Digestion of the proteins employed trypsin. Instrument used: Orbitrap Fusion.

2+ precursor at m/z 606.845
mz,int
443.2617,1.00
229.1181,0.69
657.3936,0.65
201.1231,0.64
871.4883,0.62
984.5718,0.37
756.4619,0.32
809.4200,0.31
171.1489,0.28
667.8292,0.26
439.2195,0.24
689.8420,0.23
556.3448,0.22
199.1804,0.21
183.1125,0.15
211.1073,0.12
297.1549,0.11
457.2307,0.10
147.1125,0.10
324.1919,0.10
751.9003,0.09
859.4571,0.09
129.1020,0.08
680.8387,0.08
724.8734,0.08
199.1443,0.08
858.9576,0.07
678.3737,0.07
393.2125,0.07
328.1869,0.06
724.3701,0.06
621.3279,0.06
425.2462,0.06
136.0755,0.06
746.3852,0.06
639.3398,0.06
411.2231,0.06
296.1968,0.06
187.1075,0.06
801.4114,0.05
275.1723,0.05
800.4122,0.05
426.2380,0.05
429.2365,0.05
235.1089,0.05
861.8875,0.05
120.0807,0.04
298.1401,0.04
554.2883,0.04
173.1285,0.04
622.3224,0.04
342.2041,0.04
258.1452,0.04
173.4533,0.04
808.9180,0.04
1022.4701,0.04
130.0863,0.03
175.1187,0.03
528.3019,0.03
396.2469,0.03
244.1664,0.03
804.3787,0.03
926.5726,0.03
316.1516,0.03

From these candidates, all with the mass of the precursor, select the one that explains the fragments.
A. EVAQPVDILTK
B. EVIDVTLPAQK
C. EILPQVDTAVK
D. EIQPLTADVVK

The peptide is EVIDVTLPAQK (B).

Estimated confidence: 99%
Assignments: 147.1125 -> y1; 275.1723 -> y2; 443.2617 -> y4; 556.3448 -> y5; 657.3936 -> y6; 756.4619 -> y7; 871.4883 -> y8; 984.5718 -> y9; 229.1181 -> b2; 342.2041 -> b3; 457.2307 -> b4; 129.1020 -> y1-H2O; 130.0863 -> y1-NH3; 258.1452 -> y2-NH3; 426.2380 -> y4-NH3; 211.1073 -> b2-H2O; 324.1919 -> b3-H2O; 439.2195 -> b4-H2O; 639.3398 -> b6-H2O; 201.1231 -> a2; 429.2365 -> a4; 297.1549 -> int(PAQ); 298.1401 -> int(DVT-H2O); 316.1516 -> int(DVT); 328.1869 -> int(VID)